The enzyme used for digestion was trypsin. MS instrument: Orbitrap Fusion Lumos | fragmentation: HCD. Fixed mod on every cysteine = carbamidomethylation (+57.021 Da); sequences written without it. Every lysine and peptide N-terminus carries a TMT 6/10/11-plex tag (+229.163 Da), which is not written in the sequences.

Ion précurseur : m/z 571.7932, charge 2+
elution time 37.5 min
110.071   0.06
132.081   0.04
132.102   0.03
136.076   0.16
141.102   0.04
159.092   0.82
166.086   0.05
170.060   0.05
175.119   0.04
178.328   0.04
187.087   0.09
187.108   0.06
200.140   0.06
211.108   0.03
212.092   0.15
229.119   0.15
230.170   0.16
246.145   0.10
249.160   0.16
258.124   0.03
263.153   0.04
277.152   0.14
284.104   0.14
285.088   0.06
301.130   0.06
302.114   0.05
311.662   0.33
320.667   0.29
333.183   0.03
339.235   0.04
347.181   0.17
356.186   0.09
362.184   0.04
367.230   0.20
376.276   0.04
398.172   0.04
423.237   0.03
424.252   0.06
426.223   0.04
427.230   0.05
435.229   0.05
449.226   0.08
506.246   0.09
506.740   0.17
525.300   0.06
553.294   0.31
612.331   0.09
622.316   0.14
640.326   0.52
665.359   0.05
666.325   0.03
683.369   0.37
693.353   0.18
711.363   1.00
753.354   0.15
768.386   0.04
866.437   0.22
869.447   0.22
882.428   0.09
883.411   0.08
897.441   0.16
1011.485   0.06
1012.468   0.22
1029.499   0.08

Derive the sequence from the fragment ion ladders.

Precursor: m/z 571.7932; charge: 2+; neutral mass: 1141.572 Da.

b ladder, read from the N-terminal end, beginning with a proton (1.007):
b1 367.230: +366.223 = H with the terminal +229.16
b2 424.252: +57.022 = G
b3 553.294: +129.042 = E
b4 640.326: +87.032 = S
b5 711.363: +71.037 = A
b6 897.441: +186.078 = W
b7 1011.485: +114.044 = N
Beyond the last b ion, up to the whole peptide (MH+, less water): 113.08 = L/I

We match the spectrum to HGESAWNL, calculated mass 1141.572 Da. Note that the steps do not separate L from I.

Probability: 0.99
Marked peaks: 711.363 b5, 159.092 immonium W, 640.326 b4, 683.369 a5, 311.662 b4-H2O++, 553.294 b3, 320.667 b4++, 869.447 a6, 367.230 b1, 693.353 b5-H2O, 347.181 b5-H2O++, 230.170 intact tag, 897.441 b6, 229.119 y2-NH3, 622.316 b4-H2O, 246.145 y2, 612.331 a4, 356.186 b5++, 506.246 b7++, 449.226 b6++, 424.252 b2, 301.130 int WN, 1011.485 b7, 525.300 a3, 110.071 immonium H, 339.235 a1, 132.102 y1, 258.124 int AW